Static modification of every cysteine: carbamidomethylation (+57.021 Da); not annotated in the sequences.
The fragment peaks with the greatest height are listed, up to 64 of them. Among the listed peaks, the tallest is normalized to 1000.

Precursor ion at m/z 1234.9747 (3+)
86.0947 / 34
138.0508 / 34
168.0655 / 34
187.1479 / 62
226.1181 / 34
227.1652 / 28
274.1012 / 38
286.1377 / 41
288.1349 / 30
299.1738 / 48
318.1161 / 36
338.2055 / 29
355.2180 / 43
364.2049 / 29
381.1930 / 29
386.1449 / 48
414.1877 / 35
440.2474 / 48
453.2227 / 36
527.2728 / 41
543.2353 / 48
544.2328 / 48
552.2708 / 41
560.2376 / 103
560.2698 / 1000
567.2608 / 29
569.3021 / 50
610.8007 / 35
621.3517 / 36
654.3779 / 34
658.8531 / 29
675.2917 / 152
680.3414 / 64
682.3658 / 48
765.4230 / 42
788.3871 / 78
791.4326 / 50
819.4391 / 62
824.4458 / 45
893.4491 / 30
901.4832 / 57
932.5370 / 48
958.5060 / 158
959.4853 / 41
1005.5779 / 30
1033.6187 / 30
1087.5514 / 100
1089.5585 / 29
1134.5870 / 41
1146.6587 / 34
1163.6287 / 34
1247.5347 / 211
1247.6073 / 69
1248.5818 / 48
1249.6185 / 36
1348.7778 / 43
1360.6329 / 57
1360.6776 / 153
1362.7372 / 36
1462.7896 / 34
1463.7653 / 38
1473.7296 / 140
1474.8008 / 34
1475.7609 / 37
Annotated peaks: 560.27 [y4], 675.29 [y5 +D], 788.39 [y6 +L], 1247.53 [y10], 1360.63 [y11 +L], 1473.73 [y12 +L], 654.38 [b6], 1146.66 [b10], 1462.79 [b13 +SDN], 543.24 [y4-17], 765.42 [b7-18], 1163.63 [b22-17^2], 187.15 [a2], 226.12 [internal-PQ], 299.17 [internal-GLQ], 86.09 [imm. L/I]
Proposed sequence: TLPTLQELHLSDNLLGDAGLQLLCEGLLDPQCR
How sure: good, 90%
Alternatives: n/a
Modifications: only the fixed ones
Elemental formula: C159H264N44O53S2
Theoretical neutral mass: 3701.8757 Da
Explained intensity: 47%
Source protein: Ribonuclease inhibitor (RNH1, P13489)
Location: 111-143

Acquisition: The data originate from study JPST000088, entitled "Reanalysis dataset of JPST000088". Species: Homo sapiens. Raw data were re-searched with three search engines and a combined score under target-decoy FDR control. Runs are repeated analyses of the same fibroblast line, with no experimental groups. The digest was prepared with trypsin. Measurements were performed with TripleTOF 5600 as the instrument.